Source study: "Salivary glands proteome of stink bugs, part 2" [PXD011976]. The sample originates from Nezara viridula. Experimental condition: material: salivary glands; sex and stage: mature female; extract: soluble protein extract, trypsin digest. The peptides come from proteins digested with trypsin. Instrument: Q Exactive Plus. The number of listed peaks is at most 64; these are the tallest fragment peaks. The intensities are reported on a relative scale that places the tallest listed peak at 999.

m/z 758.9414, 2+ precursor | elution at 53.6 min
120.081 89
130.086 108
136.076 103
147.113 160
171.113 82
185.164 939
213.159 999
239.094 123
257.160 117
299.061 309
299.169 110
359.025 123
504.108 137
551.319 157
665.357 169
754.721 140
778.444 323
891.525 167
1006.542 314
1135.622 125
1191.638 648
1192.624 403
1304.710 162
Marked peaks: 147.113 y1 +K, 551.319 y4 +YLQ, 665.357 y5 +N, 778.444 y6 +L, 891.525 y7 +L, 1006.542 y8 +D, 1191.638 y10 +GQ, 1304.710 y11 +I, 213.159 b2 +LV, 130.086 y1-NH3, 257.160 y2-H2O, 185.164 a2, 171.113 internal IG, 299.169 internal IGQ, 136.076 Y immonium
Putative peptide: LVIGQDLLNYLQK
Posterior probability: 99%
Elemental formula: C70H117N17O20 | Calculated monoisotopic mass: 1515.8661 Da | Precursor mass error: +1.4 ppm | Explained intensity: 76% | Bonds covered: 8 of 12 | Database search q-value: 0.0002 | Protein match: TOG domain-containing protein (NEZAVI_LOCUS12306, A0A9P0HKS9) | Residues: 22-34 | Measured neutral mass: 1515.868 Da